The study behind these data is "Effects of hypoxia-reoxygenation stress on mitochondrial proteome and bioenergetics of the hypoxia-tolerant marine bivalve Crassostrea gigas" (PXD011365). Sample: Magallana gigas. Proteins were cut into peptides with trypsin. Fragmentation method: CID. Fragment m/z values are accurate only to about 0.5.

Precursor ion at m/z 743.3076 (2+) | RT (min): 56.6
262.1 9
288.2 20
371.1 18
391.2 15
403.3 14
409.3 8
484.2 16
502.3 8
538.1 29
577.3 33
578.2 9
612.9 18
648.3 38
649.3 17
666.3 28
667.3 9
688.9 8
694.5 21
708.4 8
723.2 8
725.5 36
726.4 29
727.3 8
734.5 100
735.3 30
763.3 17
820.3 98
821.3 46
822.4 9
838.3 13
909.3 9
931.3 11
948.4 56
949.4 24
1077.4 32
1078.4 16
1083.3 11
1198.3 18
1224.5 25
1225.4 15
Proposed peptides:
#1 C(+57.02)TFEQGDAC(+71.04)DLR (90%)
Monoisotopic mass: 1484.6024 Da
Error: -1.2 ppm
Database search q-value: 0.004
Fragment assignments: 262.1: b2+, 288.2: y2+, 391.2: b3-H2O+, 403.3: y3+, 409.3: b3+, 538.1: b4+, 577.3: y4+, 578.2: y4+ isotope, 612.9: y10++, 648.3: y5+, 649.3: y5+ isotope, 666.3: b5+, 667.3: b5+ isotope, 723.2: b6+, 734.5: parent-H2O++, 763.3: y6+, 820.3: y7+, 821.3: y7+ isotope, 838.3: b7+, 909.3: b8+, 931.3: y8-NH3+, 948.4: y8+, 949.4: y8+ isotope, 1077.4: y9+, 1078.4: y9+ isotope, 1083.3: b9+, 1198.3: b10+, 1224.5: y10+, 1225.4: y10+ isotope